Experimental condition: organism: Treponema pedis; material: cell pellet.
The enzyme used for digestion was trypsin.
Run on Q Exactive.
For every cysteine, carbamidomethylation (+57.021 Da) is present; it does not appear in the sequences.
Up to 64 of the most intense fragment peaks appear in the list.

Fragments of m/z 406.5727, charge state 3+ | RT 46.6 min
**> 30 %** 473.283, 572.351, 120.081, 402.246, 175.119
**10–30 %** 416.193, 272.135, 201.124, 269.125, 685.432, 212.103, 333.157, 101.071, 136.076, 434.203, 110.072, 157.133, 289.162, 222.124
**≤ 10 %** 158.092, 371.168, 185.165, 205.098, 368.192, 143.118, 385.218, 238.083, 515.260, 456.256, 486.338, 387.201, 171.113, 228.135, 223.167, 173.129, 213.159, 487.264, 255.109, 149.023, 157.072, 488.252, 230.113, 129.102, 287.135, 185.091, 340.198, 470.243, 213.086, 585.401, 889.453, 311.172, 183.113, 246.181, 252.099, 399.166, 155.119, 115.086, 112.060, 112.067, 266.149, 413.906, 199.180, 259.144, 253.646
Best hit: FGQTVIVALNR
Confidence: 99%
Mods: none
Formula: C55H92N16O15
Intensity explained: 78%
Cleavages seen: 9 of 10
Protein: Formate--tetrahydrofolate ligase (fhs, S6A2T9)
Location: 329-339
Order not fixed by the main ion series: F1-G2
Identified fragments:
| m/z | ion |
|---|---|
| 101.071 | immonium Q |
| 120.081 | immonium F |
| 143.118 | internal VA-28 |
| 158.092 | y1-17 |
| 171.113 | internal VA |
| 173.129 | internal TV-28 |
| 175.119 | y1 |
| 183.113 | internal TV-18 |
| 185.165 | internal VI-28 |
| 201.124 | internal TV |
| 205.098 | b2 |
| 212.103 | internal QT-18 |
| 213.159 | internal VI |
| 228.135 | internal LN |
| 230.113 | internal QT |
| 269.125 | internal GQT-18 |
| 272.135 | y2-17 |
| 287.135 | internal GQT |
| 289.162 | y2 |
| 333.157 | b3 |
| 385.218 | y3-17 |
| 402.246 | y3 |
| 416.193 | b4-18 |
| 434.203 | b4 |
| 456.256 | y4-17 |
| 473.283 | y4 |
| 515.260 | b5-18 |
| 572.351 | y5 |
| 685.432 | y6 |